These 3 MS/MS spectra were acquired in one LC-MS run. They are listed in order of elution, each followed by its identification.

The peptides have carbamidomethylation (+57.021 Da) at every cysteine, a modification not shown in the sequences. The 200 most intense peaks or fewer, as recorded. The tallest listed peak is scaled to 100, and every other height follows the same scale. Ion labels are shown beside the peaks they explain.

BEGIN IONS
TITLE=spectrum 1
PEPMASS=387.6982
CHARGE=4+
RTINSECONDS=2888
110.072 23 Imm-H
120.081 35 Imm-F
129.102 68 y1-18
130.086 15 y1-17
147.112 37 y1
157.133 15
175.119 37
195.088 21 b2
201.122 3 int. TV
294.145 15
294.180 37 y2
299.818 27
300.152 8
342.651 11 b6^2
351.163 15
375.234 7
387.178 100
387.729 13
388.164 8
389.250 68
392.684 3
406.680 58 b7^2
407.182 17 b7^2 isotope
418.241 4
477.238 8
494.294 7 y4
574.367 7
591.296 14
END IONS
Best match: GHNTHHQIETVFK
Match confidence: almost certain, 99%
Formula: C68H102N22O20; Monoisotopic mass: 1546.7641 Da; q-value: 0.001; Organism: Pseudomonas putida; Observed mass: 1546.764 Da

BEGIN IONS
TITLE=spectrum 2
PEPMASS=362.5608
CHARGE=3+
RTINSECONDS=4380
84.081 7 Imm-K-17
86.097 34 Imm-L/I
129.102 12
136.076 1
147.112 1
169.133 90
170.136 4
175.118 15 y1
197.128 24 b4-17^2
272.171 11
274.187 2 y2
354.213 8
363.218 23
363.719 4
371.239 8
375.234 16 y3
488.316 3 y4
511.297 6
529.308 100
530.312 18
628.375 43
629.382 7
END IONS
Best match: LKAPSTLTVR
Match confidence: highly likely, 85%
Formula: C48H88N14O14; Monoisotopic mass: 1084.6604 Da; Observed mass: 1084.661 Da

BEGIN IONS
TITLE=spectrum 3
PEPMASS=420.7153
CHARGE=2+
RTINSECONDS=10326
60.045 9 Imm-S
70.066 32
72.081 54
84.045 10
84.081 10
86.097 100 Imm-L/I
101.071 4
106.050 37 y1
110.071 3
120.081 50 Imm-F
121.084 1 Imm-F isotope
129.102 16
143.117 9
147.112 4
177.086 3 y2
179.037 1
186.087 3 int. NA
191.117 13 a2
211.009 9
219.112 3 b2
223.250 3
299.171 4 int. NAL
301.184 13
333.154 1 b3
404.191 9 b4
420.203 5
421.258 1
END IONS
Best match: AFNALFAS
Match confidence: almost certain, 99%
Formula: C40H57N9O11; Monoisotopic mass: 839.4178 Da; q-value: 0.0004; Organism: Pseudomonas putida; Observed mass: 839.416 Da

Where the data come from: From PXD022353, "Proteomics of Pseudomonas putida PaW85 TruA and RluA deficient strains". The sample material stems from Pseudomonas putida KT2440. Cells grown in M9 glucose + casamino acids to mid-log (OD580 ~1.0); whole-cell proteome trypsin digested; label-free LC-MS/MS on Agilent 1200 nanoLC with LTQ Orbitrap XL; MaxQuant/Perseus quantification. Conditions of this sample: strain: PaW85 (KT2440 isogenic); material: whole cells; genotype: wild type; medium: M9 glucose + casamino acids; time: mid-log phase. The peptides come from proteins digested with trypsin. Spectra from LTQ Orbitrap XL.